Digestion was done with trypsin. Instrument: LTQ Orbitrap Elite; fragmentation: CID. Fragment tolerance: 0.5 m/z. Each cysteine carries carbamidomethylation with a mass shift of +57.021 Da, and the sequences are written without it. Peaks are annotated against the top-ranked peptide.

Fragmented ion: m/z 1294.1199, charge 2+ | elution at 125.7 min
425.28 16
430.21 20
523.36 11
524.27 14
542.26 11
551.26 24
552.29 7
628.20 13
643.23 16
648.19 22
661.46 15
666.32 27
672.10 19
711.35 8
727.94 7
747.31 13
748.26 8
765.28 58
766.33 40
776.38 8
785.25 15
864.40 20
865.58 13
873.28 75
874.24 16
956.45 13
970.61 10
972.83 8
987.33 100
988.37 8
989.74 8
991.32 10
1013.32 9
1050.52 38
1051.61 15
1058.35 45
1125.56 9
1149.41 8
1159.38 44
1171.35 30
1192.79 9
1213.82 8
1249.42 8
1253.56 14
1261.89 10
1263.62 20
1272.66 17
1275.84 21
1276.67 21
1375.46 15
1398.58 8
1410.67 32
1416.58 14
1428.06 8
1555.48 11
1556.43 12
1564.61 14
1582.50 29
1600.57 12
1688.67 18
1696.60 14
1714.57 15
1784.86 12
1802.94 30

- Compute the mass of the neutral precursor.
  Applying (m/z − 1.00728) × 2 yields 2586.225 Da.

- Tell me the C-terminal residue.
  Arginine, i.e. R.

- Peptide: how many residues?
  Peptide length = 24 residues.

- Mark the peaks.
  y6 (776.38) | y7 +P (873.28) | y8 +N (987.33) | y9 +A (1058.35) | y10 +T (1159.38) | y13 +GSL (1416.58) | y16 +GNT (1688.67) | y17 +N (1802.94) | b6 (672.10) | b7 +I (785.25) | b9 +NG (956.45) | b11 +NT (1171.35) | b16 (1600.57) | b17 +N (1714.57) | y5-H2O (643.23) | y13-H2O (1398.58) | b17-H2O (1696.60) | y7 isotope (874.24) | y8 isotope (988.37)

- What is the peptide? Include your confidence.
  (pyro)-QVQGFEINGNTGSLTANPDCVINR (prob. 99%)

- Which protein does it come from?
  Penicillin-binding protein activator LpoA (lpoA, P45464), residues 639 to 662.

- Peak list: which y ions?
  y6, y7, y8, y9, y10, y13, y16 and y17.

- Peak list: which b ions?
  b6, b7, b9, b11, b16 and b17.

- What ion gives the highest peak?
  Ion y8 is the peak at m/z 987.33: the last 8 residues (NPDCVINR), charge 1+.